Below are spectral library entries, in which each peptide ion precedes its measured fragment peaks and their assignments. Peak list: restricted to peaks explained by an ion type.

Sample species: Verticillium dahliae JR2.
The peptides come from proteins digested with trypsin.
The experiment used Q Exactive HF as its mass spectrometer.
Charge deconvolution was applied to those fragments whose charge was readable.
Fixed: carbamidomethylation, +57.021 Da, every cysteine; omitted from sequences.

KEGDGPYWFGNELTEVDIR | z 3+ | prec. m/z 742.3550
155.081	3	int(GP)
159.092	35	W immonium
172.072	5	int(GN)
175.120	14	y1
205.098	3	int(FG)
215.139	4	int(LT)
216.098	3	int(NE-CO)
226.083	3	int(NE-H2O)
231.097	4	int(TE)
240.134	7	b2-H2O
244.092	6	int(NE)
258.146	3	b2
288.203	100	y2
301.116	8	int(GNE)
319.140	5	int(FGN)
403.230	15	y3
430.195	7	b4
448.182	7	int(FGNE)
467.209	3	b8^2
487.218	4	b5
502.300	21	y4
631.344	27	y5
690.791	7	b12^2
714.380	3	y6-H2O
719.339	5	a7
729.321	5	b7-H2O
730.308	3	b7-NH3
732.390	96	y6
747.331	32	b7
845.476	47	y7
905.414	6	a8
915.400	4	b8-H2O
933.411	37	b8
956.494	5	y8-H2O
974.516	15	y8
1080.478	14	b9
1088.568	11	y9
1128.564	13	y10-NH3
1137.505	9	b10
1145.580	30	y10
1251.535	3	b11
1275.621	4	y11-NH3
1292.658	8	y11
1380.578	7	b12
Certainty: firm, 99%

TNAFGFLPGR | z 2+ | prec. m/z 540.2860
86.097	17	L/I immonium
120.081	23	F immonium
127.087	2	int(PG-CO)
155.082	1	int(PG)
158.092	6	y1-NH3
175.119	14	y1
186.087	5	int(NA)
188.103	6	a2
191.118	7	int(AF-CO)
198.087	6	b2-H2O
199.071	6	b2-NH3
205.098	2	int(FG)
216.098	99	b2
219.112	2	int(AF)
269.125	3	b3-H2O
270.109	5	b3-NH3
287.135	56	b3
312.167	24	y3-NH3
329.193	36	y3
352.166	2	int(FGF)
442.277	20	y4
491.229	1	b5
531.771	2	precursor-NH3^2
589.344	19	y5
646.367	100	y6
793.436	67	y7
864.471	47	y8
Certainty: firm, 99%

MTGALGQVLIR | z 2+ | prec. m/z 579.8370
84.045	7	Q-NH3 immonium
86.097	59	L/I immonium
101.071	10	Q immonium
104.053	27	M immonium
143.118	13	int(LG-CO)
159.077	11	int(TG)
171.113	7	int(LG)
175.119	34	y1
185.165	17	int(VL-CO)
205.101	38	a2
213.160	11	int(VL)
215.084	7	b2-H2O
230.114	27	int(TGA)
233.096	28	b2
272.105	22	b3-H2O
288.203	10	y2
290.117	21	b3
299.171	11	int(LGQ)
333.159	15	a4
343.200	8	int(TGAL)
361.154	15	b4
401.286	10	y3
500.356	14	y4
628.416	10	y5
685.436	100	y6
798.521	51	y7
869.560	12	y8
926.580	80	y9
1027.628	22	y10
Certainty: firm, 99%